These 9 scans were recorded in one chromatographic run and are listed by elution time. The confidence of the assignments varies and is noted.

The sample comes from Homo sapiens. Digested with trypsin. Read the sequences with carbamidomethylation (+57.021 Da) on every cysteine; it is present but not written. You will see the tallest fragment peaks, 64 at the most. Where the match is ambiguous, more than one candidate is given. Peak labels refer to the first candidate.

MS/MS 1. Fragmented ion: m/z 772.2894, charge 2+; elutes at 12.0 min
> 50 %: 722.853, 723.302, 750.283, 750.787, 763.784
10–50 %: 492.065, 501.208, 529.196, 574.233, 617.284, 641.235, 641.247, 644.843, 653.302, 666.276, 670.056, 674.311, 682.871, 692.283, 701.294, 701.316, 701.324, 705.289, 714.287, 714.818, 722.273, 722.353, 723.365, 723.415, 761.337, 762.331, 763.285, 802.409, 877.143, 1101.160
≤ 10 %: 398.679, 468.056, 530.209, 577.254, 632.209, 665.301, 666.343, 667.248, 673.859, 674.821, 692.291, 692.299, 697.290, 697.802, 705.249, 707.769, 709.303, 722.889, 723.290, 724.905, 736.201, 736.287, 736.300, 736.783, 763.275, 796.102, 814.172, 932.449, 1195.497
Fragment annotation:
ion	m/z
a4	501.208
b4	529.196
y11++	641.235
precursor-H3PO4++	723.290
y7	761.337
precursor-H2O++	763.275
precursor-NH3++	763.784
Ranked matches:
  FDHES(+79.97)SPGTDEDK	0.55
  FDHESS(+79.97)PGTDEDK	0.30
The peaks do not settle the modification site.

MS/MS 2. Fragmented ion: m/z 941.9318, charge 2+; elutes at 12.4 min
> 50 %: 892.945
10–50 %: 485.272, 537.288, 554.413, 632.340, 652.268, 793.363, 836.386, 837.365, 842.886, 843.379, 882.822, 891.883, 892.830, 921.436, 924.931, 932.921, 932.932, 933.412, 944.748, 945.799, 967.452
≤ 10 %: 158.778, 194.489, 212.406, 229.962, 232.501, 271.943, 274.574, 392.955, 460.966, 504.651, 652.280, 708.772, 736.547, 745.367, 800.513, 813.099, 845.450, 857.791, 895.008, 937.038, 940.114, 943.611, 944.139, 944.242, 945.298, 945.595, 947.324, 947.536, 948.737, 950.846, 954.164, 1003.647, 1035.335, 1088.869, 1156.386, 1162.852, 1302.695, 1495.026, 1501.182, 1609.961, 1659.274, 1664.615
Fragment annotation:
ion	m/z
b5	485.272
y6	632.340
b6	652.268
y16++	842.886
precursor-H3PO4++	892.945
precursor-H2O++	932.921
precursor-NH3++	933.412
Ranked matches:
  TPASKS(+79.97)PSEGQTATTSPR	0.60

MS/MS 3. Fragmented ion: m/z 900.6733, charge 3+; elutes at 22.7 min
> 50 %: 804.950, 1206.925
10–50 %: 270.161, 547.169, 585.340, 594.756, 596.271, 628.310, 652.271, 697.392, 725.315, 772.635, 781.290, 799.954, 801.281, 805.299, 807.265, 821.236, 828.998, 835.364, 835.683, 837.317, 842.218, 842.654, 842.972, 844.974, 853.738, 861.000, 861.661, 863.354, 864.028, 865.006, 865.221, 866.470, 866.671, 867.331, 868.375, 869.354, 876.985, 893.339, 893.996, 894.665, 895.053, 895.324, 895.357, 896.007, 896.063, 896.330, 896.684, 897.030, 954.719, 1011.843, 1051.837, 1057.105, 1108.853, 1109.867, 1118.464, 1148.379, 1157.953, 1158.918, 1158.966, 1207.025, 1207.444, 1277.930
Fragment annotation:
ion	m/z
y19+++	804.950
y7	893.339
precursor-H2O+++	894.665
b15-H2O++	895.324
y17++	1108.853
y19-H3PO4++	1157.953
y19++	1206.925
Ranked matches:
  SSLPVTEDEKEEES(+79.97)S(+79.97)EEEDEDK	0.35
  SSLPVT(+79.97)EDEKEEES(+79.97)SEEEDEDK	0.15
  SSLPVT(+79.97)EDEKEEESS(+79.97)EEEDEDK	0.05
The peaks do not settle the modification site.

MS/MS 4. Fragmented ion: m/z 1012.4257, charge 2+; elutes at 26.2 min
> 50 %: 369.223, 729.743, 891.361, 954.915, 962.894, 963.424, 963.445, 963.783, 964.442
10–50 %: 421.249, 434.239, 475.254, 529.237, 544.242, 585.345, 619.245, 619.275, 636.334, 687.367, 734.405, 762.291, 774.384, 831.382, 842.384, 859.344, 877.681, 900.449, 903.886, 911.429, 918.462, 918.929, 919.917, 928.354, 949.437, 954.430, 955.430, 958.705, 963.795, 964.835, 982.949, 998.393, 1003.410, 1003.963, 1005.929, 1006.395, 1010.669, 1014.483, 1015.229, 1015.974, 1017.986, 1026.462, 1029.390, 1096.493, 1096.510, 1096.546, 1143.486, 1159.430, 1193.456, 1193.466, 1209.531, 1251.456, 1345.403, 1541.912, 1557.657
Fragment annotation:
ion	m/z
y3	369.223
b5-H2O	529.237
y6-H3PO4	636.334
b7	774.384
y7	831.382
b8	911.429
precursor-H3PO4++	963.424
y8	998.393
precursor-H2O++	1003.410
b9	1026.462
b10	1193.466
b14-H3PO4	1557.657
Ranked matches:
  MITNSLNHDS(+79.97)PPST(+79.97)PPR	0.75
  MITNSLNHDS(+79.97)PPS(+79.97)TPPR	0.15
The peaks do not settle the modification site.

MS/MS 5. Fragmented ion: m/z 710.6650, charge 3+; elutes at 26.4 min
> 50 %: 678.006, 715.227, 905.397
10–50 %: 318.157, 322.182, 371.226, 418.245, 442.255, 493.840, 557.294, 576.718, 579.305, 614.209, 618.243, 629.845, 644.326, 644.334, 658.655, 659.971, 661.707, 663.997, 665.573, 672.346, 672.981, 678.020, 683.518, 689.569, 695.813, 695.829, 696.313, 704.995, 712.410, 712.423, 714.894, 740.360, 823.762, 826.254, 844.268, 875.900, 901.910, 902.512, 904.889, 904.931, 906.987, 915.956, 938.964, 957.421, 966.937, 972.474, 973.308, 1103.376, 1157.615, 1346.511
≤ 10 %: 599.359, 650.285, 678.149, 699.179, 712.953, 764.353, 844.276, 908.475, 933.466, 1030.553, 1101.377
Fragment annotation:
ion	m/z
y2	322.182
y5-NH3	650.285
precursor-H3PO4+++	678.006
y10++	695.813
precursor-NH3+++	704.995
b6	740.360
y6	764.353
b14++	904.889
Ranked matches:
  RPLEEDFRRS(+79.97)PTEDFR	0.60

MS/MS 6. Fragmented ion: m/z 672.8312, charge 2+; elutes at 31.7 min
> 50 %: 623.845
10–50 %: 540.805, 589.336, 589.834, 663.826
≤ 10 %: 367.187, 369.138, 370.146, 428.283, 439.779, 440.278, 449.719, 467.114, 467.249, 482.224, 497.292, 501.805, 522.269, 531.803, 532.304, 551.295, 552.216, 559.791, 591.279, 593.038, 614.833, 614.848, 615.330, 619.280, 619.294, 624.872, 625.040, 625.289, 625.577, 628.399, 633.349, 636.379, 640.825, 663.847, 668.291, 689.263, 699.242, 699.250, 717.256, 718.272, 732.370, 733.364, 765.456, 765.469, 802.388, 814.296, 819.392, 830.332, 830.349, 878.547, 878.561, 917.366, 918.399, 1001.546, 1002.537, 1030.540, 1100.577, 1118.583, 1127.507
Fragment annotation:
ion	m/z
b4-H3PO4	369.138
y4	428.283
y8++	439.779
b4	467.114
b5-H3PO4	482.224
y9++	497.292
y10-H2O++	531.803
y10++	540.805
y11++	589.336
y11++ isotope	589.834
b6-H3PO4	619.280
precursor-H3PO4++	623.845
y6	628.399
precursor-H2O++	663.826
a6	689.263
b6-H2O	699.250
b6	717.256
b7-H3PO4	732.370
y7	765.456
b8-H3PO4	819.392
b7	830.349
y8	878.547
b8	917.366
b11-H3PO4	1100.577
b10	1127.507
Ranked matches:
  S(+79.97)PSDLHISPLAK	0.98
Monoisotopic mass: 1343.6486 Da; Intensity explained: 73%

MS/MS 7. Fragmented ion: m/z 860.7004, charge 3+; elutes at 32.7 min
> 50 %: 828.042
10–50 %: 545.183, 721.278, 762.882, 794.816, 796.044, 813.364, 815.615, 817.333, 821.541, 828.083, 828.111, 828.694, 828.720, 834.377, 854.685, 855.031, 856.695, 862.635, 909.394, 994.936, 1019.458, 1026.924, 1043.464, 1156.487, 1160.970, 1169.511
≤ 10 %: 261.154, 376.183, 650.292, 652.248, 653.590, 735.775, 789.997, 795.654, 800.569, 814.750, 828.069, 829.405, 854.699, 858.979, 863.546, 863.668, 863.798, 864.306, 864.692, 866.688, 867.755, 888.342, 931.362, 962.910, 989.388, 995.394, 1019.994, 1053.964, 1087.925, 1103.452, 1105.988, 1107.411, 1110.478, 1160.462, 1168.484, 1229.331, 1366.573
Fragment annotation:
ion	m/z
y3	261.154
y4	376.183
b6	652.248
b7-H2O	721.278
precursor-H3PO4+++	828.042
precursor-H2O+++	854.699
precursor-NH3+++	855.031
b9	909.394
b17++	962.910
b18++	1019.458
b19-H3PO4++	1053.964
y21-H3PO4++	1105.988
y9-NH3	1110.478
b20++	1160.462
b20++ isotope	1160.970
b22-H3PO4++	1168.484
b13	1366.573
Ranked matches:
  RDS(+79.97)GVGSGLEAQESWERLS(+79.97)DGGK	0.55
  RDS(+79.97)GVGSGLEAQES(+79.97)WERLSDGGK	0.10
  RDSGVGS(+79.97)GLEAQESWERLS(+79.97)DGGK	0.05
  RDS(+79.97)GVGS(+79.97)GLEAQESWERLSDGGK	0.05
The peaks do not settle the modification site.

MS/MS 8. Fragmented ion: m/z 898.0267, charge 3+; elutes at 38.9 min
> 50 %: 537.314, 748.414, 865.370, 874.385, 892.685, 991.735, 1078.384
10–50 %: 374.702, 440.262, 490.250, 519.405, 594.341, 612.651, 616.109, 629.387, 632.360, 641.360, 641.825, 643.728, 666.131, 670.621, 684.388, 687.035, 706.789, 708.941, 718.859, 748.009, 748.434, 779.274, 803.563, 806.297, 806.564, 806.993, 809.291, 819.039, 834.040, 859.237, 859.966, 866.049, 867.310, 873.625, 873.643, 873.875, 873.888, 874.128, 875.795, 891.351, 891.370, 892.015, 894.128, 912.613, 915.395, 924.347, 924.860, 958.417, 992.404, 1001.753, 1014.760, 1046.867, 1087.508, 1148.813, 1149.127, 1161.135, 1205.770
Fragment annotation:
ion	m/z
y8++	374.702
y4	440.262
y5	537.314
y6	594.341
y8	748.414
b6-H3PO4	809.291
precursor-H3PO4+++	865.370
precursor-H2O+++	892.015
b18++	1078.384
Ranked matches:
  QRPS(+79.97)Y(+79.97)DIFEDSDDSEPGGPPAPR	0.20
  QRPS(+79.97)YDIFEDSDDS(+79.97)EPGGPPAPR	0.15
  QRPS(+79.97)YDIFEDS(+79.97)DDSEPGGPPAPR	0.10
  QRPSY(+79.97)DIFEDSDDS(+79.97)EPGGPPAPR	0.05
The peaks do not settle the modification site.

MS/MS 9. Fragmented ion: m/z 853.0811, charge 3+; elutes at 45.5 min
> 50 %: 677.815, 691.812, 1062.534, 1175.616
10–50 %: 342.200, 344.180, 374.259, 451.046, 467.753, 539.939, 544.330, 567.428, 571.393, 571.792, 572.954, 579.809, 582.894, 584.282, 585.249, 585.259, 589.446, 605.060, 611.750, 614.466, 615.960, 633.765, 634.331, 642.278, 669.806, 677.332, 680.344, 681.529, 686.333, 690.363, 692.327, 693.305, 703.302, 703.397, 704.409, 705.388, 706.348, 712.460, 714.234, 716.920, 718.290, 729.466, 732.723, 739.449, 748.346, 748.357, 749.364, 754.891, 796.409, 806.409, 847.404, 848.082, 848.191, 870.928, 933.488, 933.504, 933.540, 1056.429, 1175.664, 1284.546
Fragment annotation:
ion	m/z
y6	703.397
precursor-NH3+++	847.404
y8	933.488
b9	1056.429
y9	1062.534
y10	1175.616
Ranked matches:
  LTQTS(+79.97)STEQLNVLETETEVLNK	0.20
  LTQTSS(+79.97)TEQLNVLETETEVLNK	0.15
  LTQT(+79.97)SSTEQLNVLETETEVLNK	0.10
  LT(+79.97)QTSSTEQLNVLETETEVLNK	0.10
The peaks do not settle the modification site.